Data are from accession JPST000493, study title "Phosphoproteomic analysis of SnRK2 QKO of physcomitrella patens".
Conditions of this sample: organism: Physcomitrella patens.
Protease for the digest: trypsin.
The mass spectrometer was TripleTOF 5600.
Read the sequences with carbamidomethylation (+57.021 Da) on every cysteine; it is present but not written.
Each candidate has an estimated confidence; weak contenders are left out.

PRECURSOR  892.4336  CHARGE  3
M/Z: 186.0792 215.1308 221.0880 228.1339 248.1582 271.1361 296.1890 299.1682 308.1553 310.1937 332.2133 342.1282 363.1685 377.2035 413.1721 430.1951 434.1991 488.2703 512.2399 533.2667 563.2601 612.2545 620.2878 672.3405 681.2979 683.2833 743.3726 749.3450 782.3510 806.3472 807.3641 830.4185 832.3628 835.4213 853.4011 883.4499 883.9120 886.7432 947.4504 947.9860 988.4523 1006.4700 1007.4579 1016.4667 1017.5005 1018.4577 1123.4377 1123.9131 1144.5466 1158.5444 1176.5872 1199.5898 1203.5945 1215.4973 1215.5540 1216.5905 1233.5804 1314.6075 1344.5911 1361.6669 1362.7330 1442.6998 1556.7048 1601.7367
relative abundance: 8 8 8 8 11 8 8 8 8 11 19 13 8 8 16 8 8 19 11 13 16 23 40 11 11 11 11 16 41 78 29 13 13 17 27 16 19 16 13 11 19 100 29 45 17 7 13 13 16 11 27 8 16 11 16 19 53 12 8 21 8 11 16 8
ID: GVNPDEAVAYGAAVQGGILSGEGGEETK (99%)
Molecular formula: C113H179N31O44; Error: +2.5 ppm; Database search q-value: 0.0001; Residues whose order the peaks leave open: G1-N3, P4-E6, A7-V8, G11-A12, L19-S20, G24-E25, T27-K28
Fragment ions:
1006.4700	y10
806.3472	y8
1233.5804	y13
1016.4667	b10
620.2878	y6
853.4011	b9
1176.5872	y12
612.2545	b6
1361.6669	y14
988.4523	y10-H2O
1216.5905	y13-NH3
886.7432	parent-NH3+++
563.2601	y5
749.3450	y7
1144.5466	b12
1215.5540	b13
1556.7048	b17
342.1282	int. PDE
830.4185	y18++
947.4504	y20++
1314.6075	b14
1158.5444	y12-H2O
1442.6998	b15
248.1582	y2
271.1361	b3
228.1339	int. VQ
299.1682	int. AVQ
377.2035	y3